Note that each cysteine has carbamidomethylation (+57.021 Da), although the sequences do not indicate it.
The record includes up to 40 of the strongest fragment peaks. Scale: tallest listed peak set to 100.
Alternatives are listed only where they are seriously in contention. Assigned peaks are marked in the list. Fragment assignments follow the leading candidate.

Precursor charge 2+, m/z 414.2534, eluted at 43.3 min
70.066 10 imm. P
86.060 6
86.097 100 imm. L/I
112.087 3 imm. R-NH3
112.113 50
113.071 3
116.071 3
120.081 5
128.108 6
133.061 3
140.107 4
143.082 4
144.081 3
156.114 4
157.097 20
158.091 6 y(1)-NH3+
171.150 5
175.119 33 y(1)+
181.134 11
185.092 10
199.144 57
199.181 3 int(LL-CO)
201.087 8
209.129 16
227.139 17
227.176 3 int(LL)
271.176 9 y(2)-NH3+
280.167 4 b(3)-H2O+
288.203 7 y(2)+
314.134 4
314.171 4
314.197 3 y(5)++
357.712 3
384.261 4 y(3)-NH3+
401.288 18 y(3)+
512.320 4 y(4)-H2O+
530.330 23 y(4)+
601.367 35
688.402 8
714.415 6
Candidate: SIPELLR (confidence 55%) or TVPELIR (confidence 35%)
Different peptides fit this precursor.

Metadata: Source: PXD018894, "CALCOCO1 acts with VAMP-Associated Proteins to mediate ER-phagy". The biological material was derived from Homo sapiens. Sample conditions: strain: Flp-In T-REx HEK293; material: cell lysate; genotype: stable expression of EGFP-CALCOCO1; treatment: bait: EGFP-CALCOCO1; extract: GFP immunoprecipitate. The digest was prepared with trypsin. Acquisition details: instrument Q Exactive, fragmentation HCD.